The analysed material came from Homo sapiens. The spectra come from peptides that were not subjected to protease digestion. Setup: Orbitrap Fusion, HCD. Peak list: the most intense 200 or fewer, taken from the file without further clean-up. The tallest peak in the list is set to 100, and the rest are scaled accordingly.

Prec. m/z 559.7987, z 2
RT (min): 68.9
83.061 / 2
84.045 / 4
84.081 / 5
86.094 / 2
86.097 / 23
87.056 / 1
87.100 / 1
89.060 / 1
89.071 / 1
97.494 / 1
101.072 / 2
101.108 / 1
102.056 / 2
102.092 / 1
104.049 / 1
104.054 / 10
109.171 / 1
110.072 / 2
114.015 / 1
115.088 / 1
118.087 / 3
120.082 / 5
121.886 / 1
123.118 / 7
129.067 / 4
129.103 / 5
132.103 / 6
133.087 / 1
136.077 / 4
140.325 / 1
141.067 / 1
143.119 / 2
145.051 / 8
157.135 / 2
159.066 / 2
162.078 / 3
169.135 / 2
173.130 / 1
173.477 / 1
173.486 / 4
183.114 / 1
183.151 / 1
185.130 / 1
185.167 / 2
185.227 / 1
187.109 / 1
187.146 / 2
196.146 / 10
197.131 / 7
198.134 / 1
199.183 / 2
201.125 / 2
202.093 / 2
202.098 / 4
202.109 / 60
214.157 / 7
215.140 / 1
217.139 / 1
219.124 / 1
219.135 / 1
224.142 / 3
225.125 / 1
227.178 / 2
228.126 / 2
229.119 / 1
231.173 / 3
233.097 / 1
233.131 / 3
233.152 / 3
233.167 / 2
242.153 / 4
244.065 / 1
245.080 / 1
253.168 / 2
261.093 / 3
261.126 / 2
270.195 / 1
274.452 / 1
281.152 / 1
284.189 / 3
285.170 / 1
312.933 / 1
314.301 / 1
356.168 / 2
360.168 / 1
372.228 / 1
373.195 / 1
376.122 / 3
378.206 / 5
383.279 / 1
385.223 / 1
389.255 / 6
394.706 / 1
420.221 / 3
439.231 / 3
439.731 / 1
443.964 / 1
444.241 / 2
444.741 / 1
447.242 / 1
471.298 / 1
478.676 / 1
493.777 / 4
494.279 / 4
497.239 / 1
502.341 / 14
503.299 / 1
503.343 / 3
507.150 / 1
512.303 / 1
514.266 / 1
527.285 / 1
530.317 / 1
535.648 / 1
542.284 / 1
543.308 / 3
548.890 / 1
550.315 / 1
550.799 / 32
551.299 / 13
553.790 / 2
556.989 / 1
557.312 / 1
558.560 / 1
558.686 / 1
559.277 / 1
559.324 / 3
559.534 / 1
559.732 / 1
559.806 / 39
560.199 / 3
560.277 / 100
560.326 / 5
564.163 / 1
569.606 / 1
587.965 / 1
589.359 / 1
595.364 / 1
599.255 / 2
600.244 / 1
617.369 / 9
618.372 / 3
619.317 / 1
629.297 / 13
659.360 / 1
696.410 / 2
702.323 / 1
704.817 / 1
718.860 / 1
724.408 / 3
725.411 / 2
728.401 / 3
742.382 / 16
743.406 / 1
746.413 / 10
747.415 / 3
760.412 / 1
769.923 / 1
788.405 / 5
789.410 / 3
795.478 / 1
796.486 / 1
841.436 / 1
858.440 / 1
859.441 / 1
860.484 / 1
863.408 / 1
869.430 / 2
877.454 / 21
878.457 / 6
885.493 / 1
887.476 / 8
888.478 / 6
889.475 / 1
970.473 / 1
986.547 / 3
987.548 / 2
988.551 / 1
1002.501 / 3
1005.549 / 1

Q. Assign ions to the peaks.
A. 132.10 [y1 +L] | 233.15 [y2 +T] | 389.26 [y3 +R] | 502.34 [y4 +L] | 617.37 [y5 +D] | 746.41 [y6 +E] | 877.45 [y7 +M] | 439.23 [y7^2] | 242.15 [b2 +QI] | 373.20 [b3 +M] | 215.14 [y2-H2O] | 372.23 [y3-NH3] | 728.40 [y6-H2O] | 224.14 [b2-H2O] | 225.13 [b2-NH3] | 356.17 [b3-NH3] | 599.26 [b5-H2O] | 600.24 [b5-NH3] | 869.43 [b7-NH3] | 970.47 [b8-NH3] | 101.07 [a1] | 214.16 [a2] | 550.80 [p-H2O^2] | 559.81 [p^2] | 376.12 [int. MED] | 385.22 [int. DLR] | 514.27 [int. EDLR] | 84.05 [imm E-H2O] | 86.10 [imm L/I] | 102.06 [imm E] | 104.05 [imm M] | 87.10 [imm L/I M+1] | 439.73 [y7^2 M+1] | 503.34 [y4 M+1] | 551.30 [p-H2O^2 M+1] | 618.37 [y5 M+1] | 747.42 [y6 M+1] | 878.46 [y7 M+1]

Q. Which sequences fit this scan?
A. QIMEDLRTL
Assignment confidence: 99%
Alternative assignments: n/a

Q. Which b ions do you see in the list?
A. b2 and b3.

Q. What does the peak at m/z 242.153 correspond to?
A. The peak at m/z 242.153 belongs to b2, i.e. the first 2 residues (QI), charge 1+.

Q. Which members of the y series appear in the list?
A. y1, y2, y3, y4, y5, y6 and y7.

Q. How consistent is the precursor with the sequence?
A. Computed m/z 559.7973, giving +2.4 ppm error.